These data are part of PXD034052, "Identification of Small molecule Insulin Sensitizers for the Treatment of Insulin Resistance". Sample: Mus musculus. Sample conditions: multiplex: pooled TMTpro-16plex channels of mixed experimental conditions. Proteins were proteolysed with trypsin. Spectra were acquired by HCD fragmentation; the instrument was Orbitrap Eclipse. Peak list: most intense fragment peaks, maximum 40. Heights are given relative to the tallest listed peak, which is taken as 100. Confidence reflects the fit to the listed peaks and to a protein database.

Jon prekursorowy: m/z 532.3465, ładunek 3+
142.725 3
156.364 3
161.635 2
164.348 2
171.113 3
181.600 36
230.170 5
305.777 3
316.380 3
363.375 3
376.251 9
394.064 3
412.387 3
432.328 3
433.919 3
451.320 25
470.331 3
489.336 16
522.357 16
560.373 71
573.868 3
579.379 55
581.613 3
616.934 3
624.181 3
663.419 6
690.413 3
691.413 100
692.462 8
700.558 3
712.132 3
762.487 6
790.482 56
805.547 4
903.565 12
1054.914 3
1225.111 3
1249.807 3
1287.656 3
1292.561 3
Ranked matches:
  [TMTpro]-ALAMVLLGAK[TMTpro]	more likely than not
  [TMTpro]-ALAMVILGAK[TMTpro]	less likely
Assigned peaks for the leading candidate:
451.320,y1
522.357,y2
579.379,y3
692.462,y4
805.547,y5
376.251,b1
489.336,b2
560.373,b3
691.413,b4
790.482,b5
903.565,b6
663.419,a4
762.487,a5
171.113,internal LG